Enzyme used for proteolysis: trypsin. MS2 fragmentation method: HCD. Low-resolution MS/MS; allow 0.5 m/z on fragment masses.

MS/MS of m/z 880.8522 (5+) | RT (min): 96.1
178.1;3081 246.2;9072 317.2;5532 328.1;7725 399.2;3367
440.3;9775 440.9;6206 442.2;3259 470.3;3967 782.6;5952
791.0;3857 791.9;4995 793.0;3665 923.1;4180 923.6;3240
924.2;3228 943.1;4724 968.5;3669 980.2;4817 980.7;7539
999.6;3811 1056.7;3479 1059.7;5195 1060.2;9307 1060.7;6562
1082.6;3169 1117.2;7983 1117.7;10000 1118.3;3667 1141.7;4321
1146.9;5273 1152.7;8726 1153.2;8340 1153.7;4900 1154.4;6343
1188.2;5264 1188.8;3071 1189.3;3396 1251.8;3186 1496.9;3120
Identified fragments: 782.6 y6+ | 1146.9 y10+ | 1117.2 y19++ | 1152.7 y20++ +A | 1188.2 y21++ +A | 246.2 b2+ +[+43.0058]-AM | 317.2 b3+ +A
Peptide call: [+43.0058]-AMAVLTDHPYASLTLPDDAAADC[+57.0215]LFLRPGQPGLPPFLLHR
Confidence: 25%
Observed mass: 4399.225 Da